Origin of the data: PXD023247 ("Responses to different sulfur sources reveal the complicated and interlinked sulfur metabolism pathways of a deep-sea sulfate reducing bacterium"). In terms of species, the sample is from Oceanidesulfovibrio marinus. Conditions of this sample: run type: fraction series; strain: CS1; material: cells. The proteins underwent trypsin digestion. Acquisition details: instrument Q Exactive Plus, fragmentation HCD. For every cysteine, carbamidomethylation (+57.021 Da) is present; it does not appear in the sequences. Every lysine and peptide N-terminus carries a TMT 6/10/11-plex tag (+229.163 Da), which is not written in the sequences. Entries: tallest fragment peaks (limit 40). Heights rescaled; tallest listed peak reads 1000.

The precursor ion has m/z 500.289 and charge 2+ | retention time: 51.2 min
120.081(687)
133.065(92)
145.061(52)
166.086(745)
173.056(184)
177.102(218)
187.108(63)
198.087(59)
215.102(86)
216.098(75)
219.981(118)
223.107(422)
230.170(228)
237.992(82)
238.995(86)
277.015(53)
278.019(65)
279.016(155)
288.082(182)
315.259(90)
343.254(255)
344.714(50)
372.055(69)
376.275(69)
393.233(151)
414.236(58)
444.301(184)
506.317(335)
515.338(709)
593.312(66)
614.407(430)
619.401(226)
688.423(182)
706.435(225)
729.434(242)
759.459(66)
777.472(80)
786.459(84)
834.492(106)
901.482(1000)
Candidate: YLISAGF (confidence 50%); YLLSAGF (confidence 50%)
Annotation (first sequence):
- imm. F, 120.081
- y1, 166.086
- int SAG-H2O, 198.087
- int SAG, 216.098
- y2, 223.107
- intact tag, 230.170
- b1, 393.233
- b2, 506.317
- b3, 619.401
- b4-H2O, 688.423
- b4, 706.435
- b5-H2O, 759.459
- b5, 777.472
- b6, 834.492